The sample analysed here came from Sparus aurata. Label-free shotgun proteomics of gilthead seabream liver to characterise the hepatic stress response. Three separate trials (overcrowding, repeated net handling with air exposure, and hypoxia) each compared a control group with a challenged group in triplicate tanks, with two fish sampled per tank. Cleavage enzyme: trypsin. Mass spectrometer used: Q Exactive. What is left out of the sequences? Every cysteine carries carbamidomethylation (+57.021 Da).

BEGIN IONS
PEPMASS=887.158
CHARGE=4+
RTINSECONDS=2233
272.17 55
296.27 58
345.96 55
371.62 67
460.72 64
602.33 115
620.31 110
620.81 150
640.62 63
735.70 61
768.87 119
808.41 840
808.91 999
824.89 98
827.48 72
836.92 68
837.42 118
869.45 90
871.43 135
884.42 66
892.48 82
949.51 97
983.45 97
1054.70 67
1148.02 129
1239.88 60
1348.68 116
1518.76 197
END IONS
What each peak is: y2 +PR = 272.17; y8 = 871.43; y11++ +PRD = 620.31; y14++ +PAE = 768.87; y18++ = 983.45; y21++ +SNQ = 1148.02; y11++ isotope = 620.81
First choice: ASAASPSSGPAPAGAASNQDADQPAEPRDPASSQEPR
Estimated probability: 60%
Competing matches: nothing close